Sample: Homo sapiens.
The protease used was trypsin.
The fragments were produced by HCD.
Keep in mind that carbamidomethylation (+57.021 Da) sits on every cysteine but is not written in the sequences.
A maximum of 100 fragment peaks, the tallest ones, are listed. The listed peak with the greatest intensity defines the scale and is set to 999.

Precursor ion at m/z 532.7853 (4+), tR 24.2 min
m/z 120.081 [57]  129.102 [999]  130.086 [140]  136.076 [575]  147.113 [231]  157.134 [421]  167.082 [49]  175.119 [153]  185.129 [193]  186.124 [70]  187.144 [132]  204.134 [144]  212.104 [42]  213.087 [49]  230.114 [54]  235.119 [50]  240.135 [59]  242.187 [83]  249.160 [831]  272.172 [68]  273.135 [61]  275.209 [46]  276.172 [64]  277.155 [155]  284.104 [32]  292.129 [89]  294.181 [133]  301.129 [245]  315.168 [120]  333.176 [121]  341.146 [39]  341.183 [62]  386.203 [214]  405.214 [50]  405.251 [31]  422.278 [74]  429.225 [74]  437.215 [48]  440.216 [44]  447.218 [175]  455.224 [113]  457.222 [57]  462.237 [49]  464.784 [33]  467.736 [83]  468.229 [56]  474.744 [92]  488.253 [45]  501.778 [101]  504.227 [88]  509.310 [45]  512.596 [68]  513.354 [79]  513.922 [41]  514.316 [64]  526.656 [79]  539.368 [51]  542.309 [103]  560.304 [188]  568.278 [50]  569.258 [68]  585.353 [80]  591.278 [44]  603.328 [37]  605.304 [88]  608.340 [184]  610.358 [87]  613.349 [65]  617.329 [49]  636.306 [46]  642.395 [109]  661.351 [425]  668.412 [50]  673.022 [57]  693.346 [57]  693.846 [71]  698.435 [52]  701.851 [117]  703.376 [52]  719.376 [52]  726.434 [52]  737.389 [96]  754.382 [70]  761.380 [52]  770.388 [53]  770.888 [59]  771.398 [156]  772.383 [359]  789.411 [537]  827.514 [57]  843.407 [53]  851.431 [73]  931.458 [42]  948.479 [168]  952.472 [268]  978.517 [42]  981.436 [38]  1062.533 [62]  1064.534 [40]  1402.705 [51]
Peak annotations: 147.113 (y1 +K); 294.181 (y2 +F); 422.278 (y3 +K); 608.340 (y5 +GE); 737.389 (y6 +E); 851.431 (y7 +N); 948.479 (y8 +P); 474.744 (y8²⁺); 1062.533 (y9 +N); 1402.705 (y12 +PDK); 701.851 (y12²⁺); 468.229 (y12³⁺); 770.388 (y13²⁺ +H); 513.922 (y13³⁺); 568.278 (y14³⁺ +Y); 185.129 (b2 +LA); 726.434 (b6); 789.411 (b14²⁺); 661.351 (b17³⁺ +EKF); 129.102 (y1-H2O); 130.086 (y1-NH3); 276.172 (y2-H2O); 277.155 (y2-NH3); 405.251 (y3-NH3); 719.376 (y6-H2O); 931.458 (y8-NH3); 693.346 (y12-NH3²⁺); 761.380 (y13-H2O²⁺); 843.407 (y14-NH3²⁺); 157.134 (a2); 698.435 (a6); 315.168 (internal GEK); 341.146 (internal PNE); 341.183 (internal PDK); 405.214 (internal EKF); 429.225 (internal KYH); 455.224 (internal PDKN); 462.237 (internal GEKF); 542.309 (internal LKYH); 120.081 (F immonium); 136.076 (Y immonium); 693.846 (y12-NH3²⁺ isotope); 770.888 (y13²⁺ isotope)
Leading candidate: LALKYHPDKNPNEGEKFK - 99%
Intensity explained: 52%
Protein: DnaJ homolog subfamily A member 1 (DNAJA1, P31689)
Position in protein: 29-46
Species: Homo sapiens
Measured neutral mass: 2127.112 Da
Order taken from the database: L1-A2, L3-K4, P7-K9